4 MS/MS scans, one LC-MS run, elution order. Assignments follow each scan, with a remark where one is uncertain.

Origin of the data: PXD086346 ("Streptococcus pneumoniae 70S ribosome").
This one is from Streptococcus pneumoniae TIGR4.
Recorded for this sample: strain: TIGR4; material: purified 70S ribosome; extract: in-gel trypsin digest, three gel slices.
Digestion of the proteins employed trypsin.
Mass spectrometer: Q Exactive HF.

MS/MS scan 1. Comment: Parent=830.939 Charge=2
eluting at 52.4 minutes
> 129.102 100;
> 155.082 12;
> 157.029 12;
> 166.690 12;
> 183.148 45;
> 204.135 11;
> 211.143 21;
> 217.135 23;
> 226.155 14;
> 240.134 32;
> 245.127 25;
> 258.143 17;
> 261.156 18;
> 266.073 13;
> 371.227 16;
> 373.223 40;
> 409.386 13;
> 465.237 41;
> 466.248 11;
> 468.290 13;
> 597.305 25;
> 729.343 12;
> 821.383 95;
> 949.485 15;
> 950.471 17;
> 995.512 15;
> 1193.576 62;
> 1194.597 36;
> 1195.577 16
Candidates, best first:
  EKPLPFKPSGN(+0.98)GFGGK [75%]
  none of these [25%]
Fragment annotation:
ion	m/z
y1-H2O	129.102
y2	204.135
internal PL	211.143
internal KP	226.155
b2-H2O	240.134
b2	258.143
y3	261.156
internal PFK	373.223
y5	465.237
b4	468.290
y12++	597.305
y9	821.383
y10	949.485
y12	1193.576

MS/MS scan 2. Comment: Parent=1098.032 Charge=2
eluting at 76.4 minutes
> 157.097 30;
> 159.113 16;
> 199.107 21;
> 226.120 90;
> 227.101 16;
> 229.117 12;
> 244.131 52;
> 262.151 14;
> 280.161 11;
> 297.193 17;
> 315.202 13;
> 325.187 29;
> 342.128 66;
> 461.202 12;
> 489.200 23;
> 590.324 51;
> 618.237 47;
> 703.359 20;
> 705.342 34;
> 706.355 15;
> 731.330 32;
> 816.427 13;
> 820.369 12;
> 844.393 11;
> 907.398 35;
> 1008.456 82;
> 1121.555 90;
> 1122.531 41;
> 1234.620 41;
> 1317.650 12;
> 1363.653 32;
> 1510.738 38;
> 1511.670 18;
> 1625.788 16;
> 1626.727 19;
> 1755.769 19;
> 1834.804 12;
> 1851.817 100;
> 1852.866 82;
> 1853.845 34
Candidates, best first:
  GVSVPEDFEIITSDDSQISR selected as M+1 [99%]
PTMs: none
Calculated monoisotopic mass: 2193.0437 Da
Intensity explained: 63%
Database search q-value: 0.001
Protein's organism: Streptococcus pneumoniae
Fragment annotation:
ion	m/z
b2	157.097
internal PE-CO	199.107
b3-H2O	226.120
internal PE	227.101
b3	244.131
y2	262.151
b4-H2O	325.187
internal PED	342.128
internal PEDF	489.200
y5	590.324
internal PEDFE	618.237
y6	705.342
y7	820.369
y8	907.398
y9	1008.456
y10	1121.555
y11	1234.620
y12	1363.653
y13	1510.738
y14	1625.788
y16-NH3	1834.804

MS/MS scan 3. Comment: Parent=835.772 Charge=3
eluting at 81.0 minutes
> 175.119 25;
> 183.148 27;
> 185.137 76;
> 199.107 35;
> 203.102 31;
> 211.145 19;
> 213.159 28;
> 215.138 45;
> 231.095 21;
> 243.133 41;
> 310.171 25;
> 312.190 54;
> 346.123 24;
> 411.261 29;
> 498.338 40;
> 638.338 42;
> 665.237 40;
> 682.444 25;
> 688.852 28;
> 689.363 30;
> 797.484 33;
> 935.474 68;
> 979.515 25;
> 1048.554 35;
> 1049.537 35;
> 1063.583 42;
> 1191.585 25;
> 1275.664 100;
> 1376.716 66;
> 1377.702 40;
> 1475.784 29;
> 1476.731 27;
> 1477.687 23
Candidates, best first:
  AITEDGSIEIVTPDHEDALPILR selected as M+1 [90%]
PTMs: none
Calculated monoisotopic mass: 2503.2806 Da
Intensity explained: 39%
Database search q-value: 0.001
Protein's organism: Streptococcus pneumoniae
Fragment annotation:
ion	m/z
y1	175.119
internal TED	346.123
internal IVTP	411.261
y4	498.338
y11++	638.338
y12++	688.852
y7	797.484
y18-NH3++	979.515
y9	1063.583
y11	1275.664
y12	1376.716
y13	1475.784

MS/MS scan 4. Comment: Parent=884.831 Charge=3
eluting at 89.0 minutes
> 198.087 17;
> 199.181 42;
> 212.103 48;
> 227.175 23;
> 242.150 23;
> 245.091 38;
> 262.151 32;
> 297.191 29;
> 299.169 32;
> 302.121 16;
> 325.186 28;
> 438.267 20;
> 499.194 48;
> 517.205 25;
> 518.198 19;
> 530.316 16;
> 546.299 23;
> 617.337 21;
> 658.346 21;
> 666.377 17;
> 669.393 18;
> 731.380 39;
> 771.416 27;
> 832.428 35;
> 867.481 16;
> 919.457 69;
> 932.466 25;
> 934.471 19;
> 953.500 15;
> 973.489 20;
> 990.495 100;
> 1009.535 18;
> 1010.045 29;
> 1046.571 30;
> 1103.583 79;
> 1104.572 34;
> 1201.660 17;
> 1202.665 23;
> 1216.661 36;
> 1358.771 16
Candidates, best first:
  LISQSLEILNPGGIIIASTNAANVSR selected as M+1 [90%]
PTMs: none
Calculated monoisotopic mass: 2650.4654 Da
Intensity explained: 49%
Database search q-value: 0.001
Protein's organism: Streptococcus pneumoniae
Fragment annotation:
ion	m/z
a2	199.181
internal NP	212.103
b2	227.175
y2	262.151
internal LNP	325.186
y5	546.299
y6	617.337
y7	731.380
y8	832.428
b8-NH3	867.481
y9	919.457
y10	990.495
y11	1103.583
y12	1216.661